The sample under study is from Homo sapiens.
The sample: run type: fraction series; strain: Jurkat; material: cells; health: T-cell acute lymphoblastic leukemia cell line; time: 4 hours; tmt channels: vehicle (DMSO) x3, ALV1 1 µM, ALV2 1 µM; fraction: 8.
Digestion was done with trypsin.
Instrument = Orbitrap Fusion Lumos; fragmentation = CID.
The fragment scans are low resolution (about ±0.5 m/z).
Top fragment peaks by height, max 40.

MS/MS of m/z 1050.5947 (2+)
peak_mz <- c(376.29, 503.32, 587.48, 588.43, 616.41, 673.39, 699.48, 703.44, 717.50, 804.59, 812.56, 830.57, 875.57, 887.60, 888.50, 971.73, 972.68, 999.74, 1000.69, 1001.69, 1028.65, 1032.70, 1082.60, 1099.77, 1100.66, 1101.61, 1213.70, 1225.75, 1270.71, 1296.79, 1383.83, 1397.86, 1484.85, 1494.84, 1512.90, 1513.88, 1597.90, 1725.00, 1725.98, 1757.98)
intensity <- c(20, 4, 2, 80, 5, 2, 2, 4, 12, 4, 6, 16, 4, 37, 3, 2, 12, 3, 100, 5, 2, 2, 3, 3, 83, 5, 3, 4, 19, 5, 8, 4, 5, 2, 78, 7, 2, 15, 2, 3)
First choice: [TMT6plex]-LC[Carbamidomethyl]LTLGIPQATDPDK[TMT6plex] (99%)
Mods: a TMT 6/10/11-plex tag on the N-terminus, carbamidomethylation on C2 and a TMT 6/10/11-plex tag on K15
Chemical formula: C87[13C]8H160N20[15N]2O28S
Mass error: +2.2 ppm
Bond coverage: 12 of 14
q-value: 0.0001
Order not shown by the fragments: P8-Q9, P13-D14
Fragment annotation:
1000.69: b7
1100.66: y8
588.43: y3 or a3
1512.90: b12
887.60: b6
376.29: y1
1270.71: y10
830.57: b5
1725.00: b14
717.50: b4
972.68: a7
1383.83: y11
1513.88: b12 isotope
812.56: b5-H2O
1001.69: b7 isotope
1101.61: y8 isotope
616.41: b3
1296.79: b10
1225.75: b9
703.44: y4
804.59: y5
875.57: y6
503.32: b2
1397.86: b11
1213.70: y9
1082.60: y8-H2O
1757.98: y14
888.50: b6 isotope
1494.84: b12-H2O
699.48: b4-H2O
1597.90: y13
1725.98: b14 isotope